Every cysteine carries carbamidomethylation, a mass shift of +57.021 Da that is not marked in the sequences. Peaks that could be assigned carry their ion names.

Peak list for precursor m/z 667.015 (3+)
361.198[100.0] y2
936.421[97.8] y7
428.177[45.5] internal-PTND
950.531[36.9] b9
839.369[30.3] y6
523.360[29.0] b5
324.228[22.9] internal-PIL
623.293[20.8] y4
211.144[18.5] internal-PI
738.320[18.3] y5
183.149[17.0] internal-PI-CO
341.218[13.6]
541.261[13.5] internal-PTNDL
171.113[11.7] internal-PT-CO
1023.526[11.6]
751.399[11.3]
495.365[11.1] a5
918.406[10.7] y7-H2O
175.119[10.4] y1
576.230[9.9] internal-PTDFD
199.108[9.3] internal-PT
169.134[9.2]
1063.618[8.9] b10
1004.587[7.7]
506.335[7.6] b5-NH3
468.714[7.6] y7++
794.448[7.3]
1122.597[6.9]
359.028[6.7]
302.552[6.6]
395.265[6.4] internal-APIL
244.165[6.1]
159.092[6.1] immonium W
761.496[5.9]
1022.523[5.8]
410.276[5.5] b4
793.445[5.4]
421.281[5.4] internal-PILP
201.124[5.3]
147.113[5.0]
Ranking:
1) KAPILPTNDLPTDFDWR, 99%
Mods: none | Calculated mass: 1998.0211 Da | Backbone bonds with an ion: 9 of 16 | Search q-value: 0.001 | Source protein: Cysteine proteinase RD19a (KK1_033661, A0A151RQM7) | Location: 125-141 | Organism: Cajanus cajan | Measured neutral mass: 1998.023 Da | Termini: one end was not made by the enzyme

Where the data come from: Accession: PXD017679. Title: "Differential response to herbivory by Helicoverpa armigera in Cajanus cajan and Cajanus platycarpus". The sample was sourced from Cajanus cajan. Leaf protein extraction, FASP digestion with trypsin, C18 stage-tip cleanup, LC-MS/MS on Q Exactive HF. Sample conditions: material: leaf. The protease used was trypsin. Data acquired on Q Exactive HF.